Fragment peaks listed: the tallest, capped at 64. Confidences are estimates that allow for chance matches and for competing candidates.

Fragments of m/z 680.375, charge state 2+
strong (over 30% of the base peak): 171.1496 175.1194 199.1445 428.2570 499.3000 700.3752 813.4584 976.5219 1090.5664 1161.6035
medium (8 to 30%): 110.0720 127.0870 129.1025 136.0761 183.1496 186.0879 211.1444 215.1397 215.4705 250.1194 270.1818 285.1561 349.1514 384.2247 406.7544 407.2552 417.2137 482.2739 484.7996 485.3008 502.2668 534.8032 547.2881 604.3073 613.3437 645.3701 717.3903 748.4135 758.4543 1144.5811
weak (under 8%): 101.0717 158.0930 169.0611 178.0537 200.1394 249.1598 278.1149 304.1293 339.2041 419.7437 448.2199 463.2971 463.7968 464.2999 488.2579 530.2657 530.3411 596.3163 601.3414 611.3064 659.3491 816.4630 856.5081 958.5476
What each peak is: 175.1194 is y1 +R | 499.3000 is y4 +PNI | 613.3437 is y5 +N | 700.3752 is y6 +S | 813.4584 is y7 +I | 976.5219 is y8 +Y | 1090.5664 is y9 +N | 1161.6035 is y10 +A | 199.1445 is b2 +VV | 270.1818 is b3 +A | 384.2247 is b4 +N | 547.2881 is b5 +Y | 158.0930 is y1-NH3 | 482.2739 is y4-NH3 | 596.3163 is y5-NH3 | 1144.5811 is y10-NH3 | 530.2657 is b5-NH3 | 171.1496 is a2 | 186.0879 is int. AN | 250.1194 is int. NY-CO | 278.1149 is int. NY | 285.1561 is int. VAN | 349.1514 is int. ANY | 448.2199 is int. VANY | 136.0761 is Y immonium
Plausible peptides:
  VVANYISNPNIR (0.99)
Monoisotopic mass: 1358.7306 Da
Intensity explained: 64%
Backbone bonds with an ion: 8 of 11
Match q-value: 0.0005

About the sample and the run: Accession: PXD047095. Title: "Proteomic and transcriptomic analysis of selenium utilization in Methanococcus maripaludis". Material from Methanococcus maripaludis was analysed. Sample conditions: strain: JJ (DSM 2067); genome: CP026606; material: cells; medium: McSe medium. Proteolysis: trypsin. The fragmentation method was HCD, and the measurements were made on Q Exactive.